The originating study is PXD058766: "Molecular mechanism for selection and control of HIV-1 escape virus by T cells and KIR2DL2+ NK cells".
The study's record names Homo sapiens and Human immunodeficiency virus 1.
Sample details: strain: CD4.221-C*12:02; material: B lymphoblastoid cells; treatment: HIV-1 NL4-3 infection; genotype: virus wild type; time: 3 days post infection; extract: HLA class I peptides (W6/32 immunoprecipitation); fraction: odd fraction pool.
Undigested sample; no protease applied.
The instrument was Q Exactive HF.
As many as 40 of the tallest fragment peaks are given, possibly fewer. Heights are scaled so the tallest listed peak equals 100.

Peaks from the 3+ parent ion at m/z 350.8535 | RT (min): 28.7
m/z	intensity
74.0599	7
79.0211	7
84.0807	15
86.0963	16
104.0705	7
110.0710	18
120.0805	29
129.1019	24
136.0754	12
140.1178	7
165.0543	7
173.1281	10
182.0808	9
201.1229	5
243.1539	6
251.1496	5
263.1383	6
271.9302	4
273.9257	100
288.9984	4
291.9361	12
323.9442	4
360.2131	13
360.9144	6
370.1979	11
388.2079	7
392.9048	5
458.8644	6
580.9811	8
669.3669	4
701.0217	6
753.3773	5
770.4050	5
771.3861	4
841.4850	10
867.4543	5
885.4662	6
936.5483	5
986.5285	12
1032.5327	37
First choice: HIHTGNKPF
Estimated probability: 0.95
Other contenders: none
Theoretical neutral mass: 1049.5407 Da; Intensity explained: 31%; Backbone bonds with an ion: 4 of 8; Protein: Zinc finger protein 251 (ZNF251, Q9BRH9); Protein positions: 257-265; Taxon: Homo sapiens; Neutral mass: 1049.539 Da; Order not fixed by the main ion series: H1-I2, T4-K7
Ion assignments:
- imm T, 74.06
- imm K-NH3, 84.08
- imm L/I, 86.10
- imm H, 110.07
- imm F, 120.08
- b2, 251.15
- y2, 263.14
- a3, 360.21
- b3-H2O, 370.20
- b3, 388.21
- b7-H2O, 770.41
- b7-NH3, 771.39
- b8-H2O, 867.45
- b8, 885.47